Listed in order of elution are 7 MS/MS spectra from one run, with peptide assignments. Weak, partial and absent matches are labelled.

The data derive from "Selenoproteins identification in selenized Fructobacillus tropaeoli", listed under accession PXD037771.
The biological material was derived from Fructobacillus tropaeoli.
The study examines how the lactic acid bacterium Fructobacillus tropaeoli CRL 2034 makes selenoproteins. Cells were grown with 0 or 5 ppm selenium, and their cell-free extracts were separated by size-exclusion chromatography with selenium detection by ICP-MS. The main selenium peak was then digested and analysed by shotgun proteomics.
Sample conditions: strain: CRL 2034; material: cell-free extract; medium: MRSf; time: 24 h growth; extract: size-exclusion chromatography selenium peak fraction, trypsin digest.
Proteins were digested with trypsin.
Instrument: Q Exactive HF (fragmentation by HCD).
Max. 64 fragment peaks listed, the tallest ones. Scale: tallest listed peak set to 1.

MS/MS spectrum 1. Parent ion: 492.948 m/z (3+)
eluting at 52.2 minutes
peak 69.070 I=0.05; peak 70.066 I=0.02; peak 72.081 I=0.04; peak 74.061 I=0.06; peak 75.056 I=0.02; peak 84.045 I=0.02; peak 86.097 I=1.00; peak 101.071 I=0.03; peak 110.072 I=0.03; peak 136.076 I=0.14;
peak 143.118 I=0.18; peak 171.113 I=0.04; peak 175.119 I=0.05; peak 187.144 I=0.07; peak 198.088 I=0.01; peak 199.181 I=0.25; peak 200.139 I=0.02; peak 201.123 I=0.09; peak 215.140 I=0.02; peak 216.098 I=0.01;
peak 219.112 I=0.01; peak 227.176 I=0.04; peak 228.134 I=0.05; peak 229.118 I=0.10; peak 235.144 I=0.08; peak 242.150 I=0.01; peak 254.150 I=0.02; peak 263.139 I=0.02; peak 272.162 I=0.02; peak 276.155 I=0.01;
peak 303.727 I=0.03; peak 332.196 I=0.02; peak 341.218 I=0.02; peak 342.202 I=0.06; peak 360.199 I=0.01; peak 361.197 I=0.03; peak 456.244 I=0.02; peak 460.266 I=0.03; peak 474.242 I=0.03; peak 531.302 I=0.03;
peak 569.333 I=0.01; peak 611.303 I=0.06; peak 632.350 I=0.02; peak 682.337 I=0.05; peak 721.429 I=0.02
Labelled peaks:
175.119 → y1
360.199 → y3
474.242 → y4
611.303 → y5
682.337 → y6
227.176 → b2
342.202 → b3
199.181 → a2
200.139 → internal IN-28
201.123 → internal ID-28
228.134 → internal IN
229.118 → internal ID
341.218 → internal LIN
456.244 → internal DLIN
86.097 → immonium L/I
110.072 → immonium H
Proposed sequence: IIDLINLAHNANR
Estimated confidence: confident, 99%
Other possibilities: none
Explained intensity: 63% | Backbone bonds with an ion: 7 of 12 | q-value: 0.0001 | Organism: Fructobacillus tropaeoli

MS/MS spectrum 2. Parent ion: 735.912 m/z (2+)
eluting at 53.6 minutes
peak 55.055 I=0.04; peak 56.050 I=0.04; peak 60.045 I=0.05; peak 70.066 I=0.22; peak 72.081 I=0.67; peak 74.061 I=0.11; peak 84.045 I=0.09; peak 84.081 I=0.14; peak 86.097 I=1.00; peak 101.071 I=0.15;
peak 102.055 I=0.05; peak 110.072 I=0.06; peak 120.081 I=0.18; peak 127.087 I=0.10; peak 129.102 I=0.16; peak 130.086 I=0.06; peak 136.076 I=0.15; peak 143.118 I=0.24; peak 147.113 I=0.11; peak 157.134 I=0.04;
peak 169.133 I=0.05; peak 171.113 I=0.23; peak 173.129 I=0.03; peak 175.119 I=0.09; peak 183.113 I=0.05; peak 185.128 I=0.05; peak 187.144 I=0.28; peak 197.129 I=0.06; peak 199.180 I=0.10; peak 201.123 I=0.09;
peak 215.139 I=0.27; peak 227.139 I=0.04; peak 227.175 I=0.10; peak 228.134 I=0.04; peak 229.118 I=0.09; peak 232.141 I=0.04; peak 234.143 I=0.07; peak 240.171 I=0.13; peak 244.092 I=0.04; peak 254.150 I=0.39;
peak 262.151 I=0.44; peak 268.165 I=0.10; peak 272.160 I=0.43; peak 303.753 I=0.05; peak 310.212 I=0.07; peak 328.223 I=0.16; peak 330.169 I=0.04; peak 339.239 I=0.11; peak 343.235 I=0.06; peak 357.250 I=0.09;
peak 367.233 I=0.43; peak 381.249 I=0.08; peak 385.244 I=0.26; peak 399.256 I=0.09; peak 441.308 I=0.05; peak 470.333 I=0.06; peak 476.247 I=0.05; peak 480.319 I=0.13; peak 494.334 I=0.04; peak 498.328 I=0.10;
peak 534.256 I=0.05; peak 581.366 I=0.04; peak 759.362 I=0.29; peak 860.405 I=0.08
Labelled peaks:
175.119 → y1
262.151 → y2
476.247 → y4
759.362 → y7
860.405 → y8
171.113 → b2
272.160 → b3
385.244 → b4
498.328 → b5
254.150 → b3-18
367.233 → b4-18
480.319 → b5-18
143.118 → a2
357.250 → a4
470.333 → a5
173.129 → internal VT-28
183.113 → internal VT-18
187.144 → internal TI-28
197.129 → internal TI-18
199.180 → internal IL-28
201.123 → internal VT
215.139 → internal TI
227.175 → internal IL
229.118 → internal EV
310.212 → internal TIL-18
328.223 → internal TIL
441.308 → internal TILL
60.045 → immonium S
70.066 → immonium P
72.081 → immonium V
74.061 → immonium T
84.045 → immonium E-18
86.097 → immonium L/I
102.055 → immonium E
Proposed sequence: AVTILLTPGEVDSR
Estimated confidence: confident, 99%
Other possibilities: none
Explained intensity: 74% | Backbone bonds with an ion: 9 of 13 | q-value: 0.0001

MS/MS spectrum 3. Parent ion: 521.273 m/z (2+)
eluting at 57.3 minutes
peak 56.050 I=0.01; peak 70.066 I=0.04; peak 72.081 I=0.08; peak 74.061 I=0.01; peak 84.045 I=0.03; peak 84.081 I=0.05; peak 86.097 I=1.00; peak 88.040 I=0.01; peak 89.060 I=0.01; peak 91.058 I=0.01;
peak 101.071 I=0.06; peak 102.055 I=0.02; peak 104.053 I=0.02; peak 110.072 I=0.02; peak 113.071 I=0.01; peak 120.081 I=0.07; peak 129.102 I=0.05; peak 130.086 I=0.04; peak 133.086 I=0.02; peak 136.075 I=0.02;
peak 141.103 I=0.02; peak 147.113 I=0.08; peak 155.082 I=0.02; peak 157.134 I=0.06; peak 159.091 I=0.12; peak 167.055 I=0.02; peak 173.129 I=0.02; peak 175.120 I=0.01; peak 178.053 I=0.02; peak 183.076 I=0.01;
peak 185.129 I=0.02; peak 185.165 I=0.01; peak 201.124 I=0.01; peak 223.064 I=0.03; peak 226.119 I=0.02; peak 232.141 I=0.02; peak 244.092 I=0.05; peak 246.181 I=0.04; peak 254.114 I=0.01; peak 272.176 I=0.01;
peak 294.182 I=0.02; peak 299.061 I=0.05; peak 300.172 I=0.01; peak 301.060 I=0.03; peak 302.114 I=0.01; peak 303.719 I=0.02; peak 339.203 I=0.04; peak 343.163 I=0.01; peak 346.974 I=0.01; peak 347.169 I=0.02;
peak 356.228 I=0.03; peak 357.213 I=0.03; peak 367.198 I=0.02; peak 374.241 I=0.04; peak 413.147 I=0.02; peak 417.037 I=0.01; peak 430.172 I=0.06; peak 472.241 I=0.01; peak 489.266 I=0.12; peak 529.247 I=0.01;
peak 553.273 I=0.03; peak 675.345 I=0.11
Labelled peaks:
147.113 → y1
246.181 → y2
374.241 → y3
489.266 → y4
675.345 → y5
183.076 → b2
254.114 → b3
367.198 → b4
553.273 → b5
129.102 → y1-18
130.086 → y1-17
356.228 → y3-18
357.213 → y3-17
472.241 → y4-17
84.045 → a1
155.082 → a2
226.119 → a3
339.203 → a4
157.134 → internal AL-28
185.129 → internal AL
244.092 → internal DQ
272.176 → internal LW-28
300.172 → internal LW
302.114 → internal WD
343.163 → internal DQV
430.172 → internal WDQ
72.081 → immonium V
84.081 → immonium K-17
86.097 → immonium L/I
88.040 → immonium D
101.071 → immonium Q
159.091 → immonium W
Proposed sequence: [-17.0265]-QAALWDQVK
Estimated confidence: confident, 99%
Other possibilities: none
Explained intensity: 78% | Backbone bonds with an ion: 7 of 8 | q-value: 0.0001 | Organism: Fructobacillus tropaeoli

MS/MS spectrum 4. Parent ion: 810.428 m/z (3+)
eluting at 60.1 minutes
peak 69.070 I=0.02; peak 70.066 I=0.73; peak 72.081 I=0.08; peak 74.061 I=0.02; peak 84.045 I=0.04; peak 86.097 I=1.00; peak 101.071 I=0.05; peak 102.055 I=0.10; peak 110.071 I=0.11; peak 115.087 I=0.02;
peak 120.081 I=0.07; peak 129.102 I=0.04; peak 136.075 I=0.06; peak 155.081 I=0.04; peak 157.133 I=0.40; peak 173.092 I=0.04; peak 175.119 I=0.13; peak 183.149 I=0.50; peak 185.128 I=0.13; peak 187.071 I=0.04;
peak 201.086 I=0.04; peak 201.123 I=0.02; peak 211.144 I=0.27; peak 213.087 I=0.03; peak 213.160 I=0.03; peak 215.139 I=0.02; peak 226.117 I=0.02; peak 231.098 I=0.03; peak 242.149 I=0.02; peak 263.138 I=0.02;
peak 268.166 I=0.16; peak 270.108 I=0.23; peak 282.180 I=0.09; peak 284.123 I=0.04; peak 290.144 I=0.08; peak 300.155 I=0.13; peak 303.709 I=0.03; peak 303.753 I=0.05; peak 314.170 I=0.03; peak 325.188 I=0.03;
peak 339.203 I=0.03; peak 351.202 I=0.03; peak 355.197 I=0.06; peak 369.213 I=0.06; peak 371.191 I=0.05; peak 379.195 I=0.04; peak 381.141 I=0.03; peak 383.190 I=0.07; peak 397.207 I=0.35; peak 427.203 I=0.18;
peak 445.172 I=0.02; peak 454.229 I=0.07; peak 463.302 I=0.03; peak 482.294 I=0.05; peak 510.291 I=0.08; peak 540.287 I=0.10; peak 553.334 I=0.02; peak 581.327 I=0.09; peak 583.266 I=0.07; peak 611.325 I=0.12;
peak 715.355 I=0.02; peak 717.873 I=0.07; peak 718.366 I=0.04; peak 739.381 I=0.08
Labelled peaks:
175.119 → y1
290.144 → y2
427.203 → y3
540.287 → y4
611.325 → y5
739.381 → y6
717.873 → y13(2+)
185.128 → b2
282.180 → b3
581.327 → b6
157.133 → a2
553.334 → a6
155.081 → internal PG
173.092 → internal AT
183.149 → internal IP-28
187.071 → internal GE
201.086 → internal AE
211.144 → internal IP
213.087 → internal TE-18
231.098 → internal TE
242.149 → internal IQ
268.166 → internal PLG
270.108 → internal PGD
284.123 → internal EPG
300.155 → internal LGE
314.170 → internal ELA
371.191 → internal EIQ
383.190 → internal PGDL
397.207 → internal PLGE
454.229 → internal PGDLA
510.291 → internal PLGEL
583.266 → internal PGDLAE
70.066 → immonium P
74.061 → immonium T
84.045 → immonium E-18
86.097 → immonium L/I
101.071 → immonium Q
102.055 → immonium E
110.071 → immonium H
Proposed sequence: AIPLGELATEPGDLAEIQALHDR
Estimated confidence: probable, 90%
Other possibilities: none
Explained intensity: 86% | Backbone bonds with an ion: 10 of 22 | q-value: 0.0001 | Organism: Fructobacillus tropaeoli

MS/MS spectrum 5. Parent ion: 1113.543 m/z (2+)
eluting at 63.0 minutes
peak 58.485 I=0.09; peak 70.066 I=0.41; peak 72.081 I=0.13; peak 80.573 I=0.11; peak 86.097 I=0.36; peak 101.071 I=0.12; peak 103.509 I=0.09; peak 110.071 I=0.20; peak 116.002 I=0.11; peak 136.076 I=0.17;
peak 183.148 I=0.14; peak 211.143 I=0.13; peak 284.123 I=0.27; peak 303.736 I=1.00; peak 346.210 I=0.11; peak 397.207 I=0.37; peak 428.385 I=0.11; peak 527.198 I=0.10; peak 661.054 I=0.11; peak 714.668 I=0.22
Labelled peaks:
346.210 → y3
211.143 → b2
397.207 → b4
183.148 → a2
284.123 → internal PAD
70.066 → immonium P
86.097 → immonium L/I
101.071 → immonium Q
110.071 → immonium H
Proposed sequence: LPADLGEDGWAFATDLAHQAK
Estimated confidence: possible, 60%
Other possibilities: none

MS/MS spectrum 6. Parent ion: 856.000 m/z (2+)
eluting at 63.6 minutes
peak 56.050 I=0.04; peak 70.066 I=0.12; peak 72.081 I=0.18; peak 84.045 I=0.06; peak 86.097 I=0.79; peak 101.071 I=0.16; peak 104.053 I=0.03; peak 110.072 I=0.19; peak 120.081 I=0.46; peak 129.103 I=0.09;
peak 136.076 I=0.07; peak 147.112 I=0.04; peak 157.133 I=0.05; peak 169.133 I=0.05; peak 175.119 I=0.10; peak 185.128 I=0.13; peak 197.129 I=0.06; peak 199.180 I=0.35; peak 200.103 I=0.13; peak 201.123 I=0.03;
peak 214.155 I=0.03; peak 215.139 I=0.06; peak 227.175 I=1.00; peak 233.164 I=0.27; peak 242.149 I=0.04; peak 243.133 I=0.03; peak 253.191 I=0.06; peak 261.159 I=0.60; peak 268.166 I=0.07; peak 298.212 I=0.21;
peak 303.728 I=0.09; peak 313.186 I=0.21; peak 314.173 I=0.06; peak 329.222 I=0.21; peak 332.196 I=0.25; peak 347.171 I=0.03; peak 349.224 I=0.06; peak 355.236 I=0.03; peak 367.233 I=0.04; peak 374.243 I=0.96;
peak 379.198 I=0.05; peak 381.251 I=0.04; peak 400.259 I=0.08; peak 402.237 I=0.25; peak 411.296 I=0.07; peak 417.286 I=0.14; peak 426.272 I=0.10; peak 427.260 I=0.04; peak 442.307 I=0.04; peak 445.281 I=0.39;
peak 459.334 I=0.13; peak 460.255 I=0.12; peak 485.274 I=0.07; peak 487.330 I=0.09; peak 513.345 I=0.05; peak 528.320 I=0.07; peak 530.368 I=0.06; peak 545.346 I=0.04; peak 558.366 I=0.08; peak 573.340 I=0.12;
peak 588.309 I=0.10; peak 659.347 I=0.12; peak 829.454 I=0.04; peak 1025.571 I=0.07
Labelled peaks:
175.119 → y1
588.309 → y5
659.347 → y6
829.454 → y8
1025.571 → y10
227.175 → b2
374.243 → b3
487.330 → b4
558.366 → b5
199.180 → a2
459.334 → a4
530.368 → a5
157.133 → internal LA-28
169.133 → internal PV-28
185.128 → internal LA
197.129 → internal PV
200.103 → internal AQ
233.164 → internal LF-28
242.149 → internal AVA
261.159 → internal LF
268.166 → internal PVA
313.186 → internal LAQ
332.196 → internal FLA
367.233 → internal PVAV
445.281 → internal LFLA
460.255 → internal FLAQ
70.066 → immonium P
72.081 → immonium V
84.045 → immonium E-18
86.097 → immonium L/I
101.071 → immonium Q
120.081 → immonium F
Proposed sequence: ILFLAQPVAVAGENLR
Estimated confidence: confident, 99%
Other possibilities: none
Explained intensity: 74% | Backbone bonds with an ion: 9 of 15 | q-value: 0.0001

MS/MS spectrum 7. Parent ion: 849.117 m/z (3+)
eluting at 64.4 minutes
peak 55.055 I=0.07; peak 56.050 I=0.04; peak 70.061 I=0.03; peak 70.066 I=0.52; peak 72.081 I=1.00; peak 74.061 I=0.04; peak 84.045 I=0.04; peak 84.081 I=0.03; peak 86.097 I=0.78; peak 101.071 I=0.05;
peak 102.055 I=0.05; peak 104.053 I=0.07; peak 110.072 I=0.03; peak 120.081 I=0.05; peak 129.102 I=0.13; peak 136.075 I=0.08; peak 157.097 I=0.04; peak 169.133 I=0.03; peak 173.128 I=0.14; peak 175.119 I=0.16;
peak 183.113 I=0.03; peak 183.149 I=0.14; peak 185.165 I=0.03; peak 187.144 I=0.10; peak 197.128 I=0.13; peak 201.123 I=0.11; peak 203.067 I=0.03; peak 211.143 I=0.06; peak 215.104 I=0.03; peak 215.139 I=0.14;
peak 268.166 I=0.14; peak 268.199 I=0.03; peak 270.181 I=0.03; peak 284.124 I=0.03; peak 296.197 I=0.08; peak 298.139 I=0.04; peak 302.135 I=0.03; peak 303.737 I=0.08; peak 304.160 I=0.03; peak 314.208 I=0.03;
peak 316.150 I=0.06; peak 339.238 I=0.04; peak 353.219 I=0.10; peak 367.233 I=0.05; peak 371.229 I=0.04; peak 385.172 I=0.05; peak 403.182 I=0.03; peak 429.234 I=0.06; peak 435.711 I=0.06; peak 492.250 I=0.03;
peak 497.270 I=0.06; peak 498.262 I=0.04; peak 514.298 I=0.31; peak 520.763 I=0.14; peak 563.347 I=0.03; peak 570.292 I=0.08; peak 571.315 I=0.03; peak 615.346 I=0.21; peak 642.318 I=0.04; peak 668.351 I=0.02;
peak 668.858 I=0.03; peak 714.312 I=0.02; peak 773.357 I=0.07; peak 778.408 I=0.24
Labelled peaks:
175.119 → y1
304.160 → y2
514.298 → y4
615.346 → y5
778.408 → y6
642.318 → b5
773.357 → b6
435.711 → b7(2+)
492.250 → b8(2+)
520.763 → b9(2+)
570.292 → b10(2+)
497.270 → y4-17
668.351 → b12-18(2+)
668.858 → b12-17(2+)
101.071 → a1
129.102 → internal GV-28
157.097 → internal GV
173.128 → internal TV-28
183.113 → internal TV-18
183.149 → internal PI-28
187.144 → internal LT-28
197.128 → internal LT-18
201.123 → internal TV
203.067 → internal DS
211.143 → internal PI
215.104 → internal VD
215.139 → internal LT
268.166 → internal PIG
270.181 → internal IGV
284.124 → internal VDS-18
296.197 → internal VLT-18
298.139 → internal TVD-18
302.135 → internal VDS
314.208 → internal VLT
316.150 → internal TVD
367.233 → internal PIGV
371.229 → internal GVLT
403.182 → internal TVDS
429.234 → internal LTVD
70.066 → immonium P
72.081 → immonium V
74.061 → immonium T
84.045 → immonium E-18
86.097 → immonium L/I
102.055 → immonium E
104.053 → immonium M
136.075 → immonium Y
Proposed sequence: QLRDEMPIGVLTVDSIYTPIER
Estimated confidence: confident, 99%
Other possibilities: none
Explained intensity: 89% | Backbone bonds with an ion: 11 of 21 | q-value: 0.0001 | Organism: Fructobacillus tropaeoli